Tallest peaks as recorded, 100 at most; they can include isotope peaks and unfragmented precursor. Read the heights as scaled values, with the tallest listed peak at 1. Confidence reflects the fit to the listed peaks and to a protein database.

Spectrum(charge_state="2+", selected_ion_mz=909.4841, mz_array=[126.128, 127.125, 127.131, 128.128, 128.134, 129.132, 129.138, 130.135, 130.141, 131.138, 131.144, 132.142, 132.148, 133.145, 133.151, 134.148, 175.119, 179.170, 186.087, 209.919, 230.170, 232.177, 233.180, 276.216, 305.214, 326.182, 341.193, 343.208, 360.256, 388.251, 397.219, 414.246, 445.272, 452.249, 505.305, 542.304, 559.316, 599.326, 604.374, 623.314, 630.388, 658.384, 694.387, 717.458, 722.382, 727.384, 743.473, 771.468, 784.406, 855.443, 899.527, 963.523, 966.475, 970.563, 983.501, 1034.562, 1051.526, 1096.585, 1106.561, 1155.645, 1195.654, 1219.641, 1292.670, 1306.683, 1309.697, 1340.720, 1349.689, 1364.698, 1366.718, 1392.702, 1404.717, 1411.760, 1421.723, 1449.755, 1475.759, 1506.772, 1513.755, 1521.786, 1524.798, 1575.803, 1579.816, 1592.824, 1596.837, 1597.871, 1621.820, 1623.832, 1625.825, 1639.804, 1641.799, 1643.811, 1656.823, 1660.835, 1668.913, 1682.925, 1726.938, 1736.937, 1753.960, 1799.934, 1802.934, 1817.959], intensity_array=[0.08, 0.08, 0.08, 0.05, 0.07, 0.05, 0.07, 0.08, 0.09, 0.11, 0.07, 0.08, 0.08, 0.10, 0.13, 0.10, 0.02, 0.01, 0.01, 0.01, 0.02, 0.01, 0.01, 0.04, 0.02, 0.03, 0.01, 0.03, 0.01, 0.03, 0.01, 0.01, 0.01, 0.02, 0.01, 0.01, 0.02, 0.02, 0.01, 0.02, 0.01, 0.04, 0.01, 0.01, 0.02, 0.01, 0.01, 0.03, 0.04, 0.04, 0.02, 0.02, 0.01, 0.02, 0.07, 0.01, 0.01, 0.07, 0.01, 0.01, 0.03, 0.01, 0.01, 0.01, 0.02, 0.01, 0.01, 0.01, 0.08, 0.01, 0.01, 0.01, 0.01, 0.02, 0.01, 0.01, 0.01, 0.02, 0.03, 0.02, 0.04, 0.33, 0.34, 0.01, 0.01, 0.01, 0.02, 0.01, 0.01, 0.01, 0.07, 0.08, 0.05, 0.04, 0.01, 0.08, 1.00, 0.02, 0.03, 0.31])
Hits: {"(tmtpro)-M(ox)GNVIQAGQGQAPAR": "very high, 99%"}
Modified residues: a TMTpro tag on the N-terminus and oxidation on M1 | Calculated mass: 1816.9539 Da | Precursor mass error: -0.1 ppm | Bonds covered: 13 of 14 | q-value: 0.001 | Protein: acetyl-CoA C-acetyltransferase (ACAT1, A0A9F2R6Q9) | Position in protein: 79-93 | Protein's organism: Python bivittatus
Peak labels: 126.128 reporter, 127.125 reporter, 127.131 reporter, 128.128 reporter, 128.134 reporter, 129.132 reporter, 129.138 reporter, 130.135 reporter, 130.141 reporter, 131.138 reporter, 131.144 reporter, 132.142 reporter, 132.148 reporter, 133.145 reporter, 133.151 reporter, 134.148 reporter, 175.119 y1, 305.214 whole tag, 326.182 y3-NH3, 343.208 y3, 397.219 y4-NH3, 414.246 y4, 445.272 b2-CH4SO, 452.249 b1, 542.304 y5, 559.316 b3-CH4SO, 599.326 y6, 623.314 b3, 658.384 b4-CH4SO, 694.387 a4, 722.382 b4, 727.384 y7, 771.468 b5-CH4SO, 784.406 y8, 855.443 y9, 899.527 b6-CH4SO, 963.523 b6, 966.475 y10-NH3, 970.563 b7-CH4SO, 983.501 y10, 1034.562 b7, 1096.585 y11, 1155.645 b9-CH4SO, 1195.654 y12, 1219.641 b9, 1292.670 y13-NH3, 1309.697 y13, 1340.720 b11-CH4SO, 1349.689 y14-NH3, 1366.718 y14, 1404.717 b11, 1411.760 b12-CH4SO, 1475.759 b12, 1625.825 b14-H2O, 1817.959 precursor

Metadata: This one is from Python bivittatus. Peptides were generated by digestion with trypsin. The mass spectrometer was Q Exactive HF-X. Multiply charged fragments may be listed at their singly charged m/z, since the data were charge-deconvoluted.